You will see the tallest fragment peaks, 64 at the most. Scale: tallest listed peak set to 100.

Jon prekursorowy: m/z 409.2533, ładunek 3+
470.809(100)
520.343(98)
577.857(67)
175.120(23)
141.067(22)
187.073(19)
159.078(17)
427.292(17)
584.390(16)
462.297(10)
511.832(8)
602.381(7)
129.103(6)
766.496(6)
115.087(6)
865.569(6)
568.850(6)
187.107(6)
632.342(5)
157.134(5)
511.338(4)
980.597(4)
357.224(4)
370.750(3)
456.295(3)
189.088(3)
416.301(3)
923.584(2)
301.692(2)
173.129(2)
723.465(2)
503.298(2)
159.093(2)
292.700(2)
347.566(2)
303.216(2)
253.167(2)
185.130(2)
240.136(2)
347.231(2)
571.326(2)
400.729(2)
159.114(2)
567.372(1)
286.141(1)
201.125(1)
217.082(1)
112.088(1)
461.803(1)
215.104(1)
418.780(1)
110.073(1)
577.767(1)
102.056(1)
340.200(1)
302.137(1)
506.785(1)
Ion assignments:
y(1) +R: 175.12
y(2) +K: 303.22
y(3) +L: 416.30
y(5) +PA: 584.39
y(5) 2+: 292.70
y(6) 2+ +R: 370.75
y(7) 2+ +L: 427.29
y(8) 2+ +S: 470.81
y(9) 2+ +V: 520.34
y(9) 3+: 347.23
y(10) 2+ +D: 577.86
b(2) +AD: 187.07
b(3) +V: 286.14
y(6)-NH3: 723.47
y(7)-NH3 2+: 418.78
y(8)-NH3: 923.58
y(8)-H2O 2+: 461.80
y(8)-NH3 2+: 462.30
y(9)-H2O 2+: 511.34
y(9)-NH3 2+: 511.83
y(10)-H2O 2+: 568.85
a(2): 159.08
int(AL-CO): 157.13
int(VS-CO): 159.11
int(SL-CO): 173.13
int(AL): 185.13
int(VS): 187.11
int(SL): 201.13
int(DV): 215.10
int(DVS): 302.14
int(SLR): 357.22
int(VSLR): 456.30
immonium R-NH3: 112.09
y(9) 3+ isotope: 347.57
First choice: ADVSLRPALKR, 99%
Modifications: none
Formula: C53H96N18O15
Bond coverage: 9 of 10
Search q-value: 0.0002
Protein match: Small ribosomal subunit protein uS9 (rpsI, A0A8S0W201)
Residues: 91-101
Taxon: Acididesulfobacillus acetoxydans
Measured neutral mass: 1224.738 Da
Order taken from the database: P7-A8

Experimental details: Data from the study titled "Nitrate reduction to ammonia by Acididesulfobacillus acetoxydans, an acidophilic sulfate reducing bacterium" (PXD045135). Material from Acididesulfobacillus acetoxydans was analysed. Recorded for this sample: strain: DSM 29876; material: cells; medium: anoxic basal medium with glycerol and yeast extract; time: mid-exponential phase; treatment: sulfate as electron acceptor (20 mM sulfate). Protease used: trypsin. The instrument in this experiment was Orbitrap Exploris 480; ions were fragmented by HCD.